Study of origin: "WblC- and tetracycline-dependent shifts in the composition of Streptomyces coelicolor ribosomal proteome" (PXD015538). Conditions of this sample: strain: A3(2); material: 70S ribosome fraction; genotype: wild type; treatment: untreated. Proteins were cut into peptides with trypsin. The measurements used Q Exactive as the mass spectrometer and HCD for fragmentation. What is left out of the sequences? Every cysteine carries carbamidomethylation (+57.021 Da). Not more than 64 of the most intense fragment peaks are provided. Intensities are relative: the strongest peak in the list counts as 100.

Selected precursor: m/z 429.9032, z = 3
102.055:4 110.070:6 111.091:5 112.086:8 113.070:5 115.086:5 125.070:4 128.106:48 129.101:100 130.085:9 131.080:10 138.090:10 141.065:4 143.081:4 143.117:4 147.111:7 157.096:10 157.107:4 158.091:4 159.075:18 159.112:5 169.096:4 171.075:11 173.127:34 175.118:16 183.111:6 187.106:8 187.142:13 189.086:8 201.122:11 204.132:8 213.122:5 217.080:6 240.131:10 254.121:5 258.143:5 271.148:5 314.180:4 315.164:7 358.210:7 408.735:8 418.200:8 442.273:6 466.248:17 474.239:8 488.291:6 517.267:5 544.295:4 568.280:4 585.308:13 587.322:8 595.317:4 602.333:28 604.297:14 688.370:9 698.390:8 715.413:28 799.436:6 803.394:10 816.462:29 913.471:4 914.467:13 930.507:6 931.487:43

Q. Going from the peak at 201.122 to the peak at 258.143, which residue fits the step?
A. A residue mass of 57.021, that of glycine (G), matches the observed gap of 57.021.

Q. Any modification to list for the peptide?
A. Yes: deamidation on N5.

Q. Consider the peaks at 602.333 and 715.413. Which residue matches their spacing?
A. Taking the difference yields 113.080, in agreement with leucine or isoleucine (L/I), residue mass 113.084.

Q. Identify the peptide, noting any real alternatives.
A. VTGVN[Deamidated]TINRQGK (confidence 0.99)

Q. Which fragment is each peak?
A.
112.086	R-NH3 immonium
129.101	y1-H2O
130.085	y1-NH3
131.080	internal TG-CO
141.065	internal TG-H2O
147.111	y1
157.096	internal GV
159.075	internal TG
173.127	a2
183.111	b2-H2O
187.106	y2-NH3
189.086	internal N[Deamidated]T-CO
201.122	b2
204.132	y2
217.080	internal N[Deamidated]T
240.131	b3-H2O
258.143	b3
271.148	internal NR
314.180	y3-H2O
315.164	y3-NH3
358.210	y6^2
408.735	y7^2
466.248	y8^2
488.291	y4
544.295	y10^2
585.308	y5-NH3
602.333	y5
698.390	y6-NH3
715.413	y6
799.436	y7-NH3
816.462	y7
913.471	y8-H2O
914.467	y8-NH3
931.487	y8

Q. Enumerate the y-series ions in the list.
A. y1, y2, y4, y5, y6, y7, y8 and y10.

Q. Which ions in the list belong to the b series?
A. b2 and b3.

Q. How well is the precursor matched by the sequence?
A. Since the calculated m/z is 429.9054, the error works out to -5.0 ppm.

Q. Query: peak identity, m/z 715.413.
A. That peak, m/z 715.413, is y6: the last 6 residues (INRQGK), charge 1+.